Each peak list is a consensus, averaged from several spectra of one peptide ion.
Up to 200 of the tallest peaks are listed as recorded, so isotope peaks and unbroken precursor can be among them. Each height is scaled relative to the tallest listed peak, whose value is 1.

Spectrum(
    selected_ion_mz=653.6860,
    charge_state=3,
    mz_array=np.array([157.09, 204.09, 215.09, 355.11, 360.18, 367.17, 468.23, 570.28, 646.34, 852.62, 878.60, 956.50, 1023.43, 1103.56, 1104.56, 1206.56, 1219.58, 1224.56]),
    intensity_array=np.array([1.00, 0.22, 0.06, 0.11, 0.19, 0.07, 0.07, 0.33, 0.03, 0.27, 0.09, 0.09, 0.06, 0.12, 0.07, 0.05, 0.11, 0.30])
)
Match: ALAGTVDIDFEKEPIGVGK
Estimated probability: 90%
Mods: none; Molecular formula: C88H143N21O29; Backbone bonds with an ion: 6 of 18
Fragment ions:
  157.09 a_2
  204.09 y_2
  360.18 y_4
  570.28 y_6
  852.62 y_16^2
  878.60 b_17^2
  956.50 y_9
  1103.56 y_10
  1104.56 y_10+i

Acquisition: Sample species: Zea mays. For these spectra the fragmentation method was HCD. Low-resolution MS/MS; allow 0.5 m/z on fragment masses.